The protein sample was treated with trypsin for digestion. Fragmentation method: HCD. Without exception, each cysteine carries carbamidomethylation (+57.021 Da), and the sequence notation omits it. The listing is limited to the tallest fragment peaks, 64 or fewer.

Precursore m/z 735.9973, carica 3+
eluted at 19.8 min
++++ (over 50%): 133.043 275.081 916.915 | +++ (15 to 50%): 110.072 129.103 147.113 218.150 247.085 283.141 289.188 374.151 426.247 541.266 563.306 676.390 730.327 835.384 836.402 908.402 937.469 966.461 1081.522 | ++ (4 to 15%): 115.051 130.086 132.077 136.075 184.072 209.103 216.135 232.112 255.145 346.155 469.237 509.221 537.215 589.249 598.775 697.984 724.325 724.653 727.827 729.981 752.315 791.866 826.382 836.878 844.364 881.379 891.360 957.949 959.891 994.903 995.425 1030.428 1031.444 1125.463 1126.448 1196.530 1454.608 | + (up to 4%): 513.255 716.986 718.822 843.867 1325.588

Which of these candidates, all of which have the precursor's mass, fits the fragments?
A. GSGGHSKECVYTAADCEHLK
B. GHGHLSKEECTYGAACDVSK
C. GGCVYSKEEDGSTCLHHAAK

C.

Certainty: 99%
Fragment matches: Imm-H 110.072, b2 115.051, y1-H2O 129.103, y1-NH3 130.086, Imm-C(cam) 133.043, Imm-Y 136.075, y1 147.113, internal-HA 209.103, internal-SK 216.135, y2 218.150, a3 247.085, b3 275.081, y3 289.188, a4 346.155, b4 374.151, y4 426.247, y8++ 469.237, a5 509.221, b5 537.215, y10++ 541.266, y5 563.306, y11++ 598.775, y6 676.390, y18+++ 697.984, y19+++ 716.986, y13-H2O++ 718.822, y13++ 727.827, precursor-H2O+++ 729.981, precursor-NH3+++ 730.327, y14++ 791.866, y15-H2O++ 826.382, y15++ 835.384, b8 881.379, y16-NH3++ 908.402, y16++ 916.915, y8 937.469, y17-NH3++ 957.949, y17++ 966.461, b18++ 994.903, b19++ 1030.428, y10 1081.522, b10 1125.463, y11 1196.530, y12 1325.588